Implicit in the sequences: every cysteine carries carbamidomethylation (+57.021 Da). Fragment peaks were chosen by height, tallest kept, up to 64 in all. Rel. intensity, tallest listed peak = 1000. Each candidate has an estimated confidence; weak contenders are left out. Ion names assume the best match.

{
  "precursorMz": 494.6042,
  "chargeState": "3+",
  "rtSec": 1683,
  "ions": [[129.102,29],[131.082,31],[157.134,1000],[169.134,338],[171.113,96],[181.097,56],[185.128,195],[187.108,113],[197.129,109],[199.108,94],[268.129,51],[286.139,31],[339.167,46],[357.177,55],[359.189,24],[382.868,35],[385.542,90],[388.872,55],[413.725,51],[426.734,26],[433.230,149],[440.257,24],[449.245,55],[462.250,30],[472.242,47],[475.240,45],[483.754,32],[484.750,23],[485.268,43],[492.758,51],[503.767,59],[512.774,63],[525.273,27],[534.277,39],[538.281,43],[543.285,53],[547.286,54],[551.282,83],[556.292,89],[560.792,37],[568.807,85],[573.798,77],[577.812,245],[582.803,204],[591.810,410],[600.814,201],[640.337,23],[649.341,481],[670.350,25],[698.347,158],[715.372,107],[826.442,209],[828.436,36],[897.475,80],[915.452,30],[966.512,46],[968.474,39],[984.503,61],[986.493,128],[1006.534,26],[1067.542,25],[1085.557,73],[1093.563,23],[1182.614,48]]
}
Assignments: {"a2": 157.13, "int. PV-CO": 169.13, "int. PT-CO": 171.11, "int. PT-H2O": 181.10, "b2": 185.13, "y2": 187.11, "int. PV": 197.13, "int. PT": 199.11, "int. PTS-H2O": 268.13, "int. PTS": 286.14, "y4-H2O": 357.18, "y12+++": 433.23, "y5": 472.24, "int. REEK": 543.29, "y10++": 551.28, "y11-H2O++": 591.81, "y11++": 600.81, "y12-H2O++": 640.34, "y12++": 649.34, "int. PVSREE": 698.35, "y11-H2O": 1182.61}
Peptide candidates:
* AIPVSREEKPTSAP 0.80
* something unlisted 0.20

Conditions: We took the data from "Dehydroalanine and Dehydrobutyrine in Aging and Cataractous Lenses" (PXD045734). Sample species: Homo sapiens. Experimental condition: material: lens fiber cells; extract: urea-insoluble fraction; lens region: cortex. Enzyme: trypsin. How were the spectra acquired? On Q Exactive, using HCD.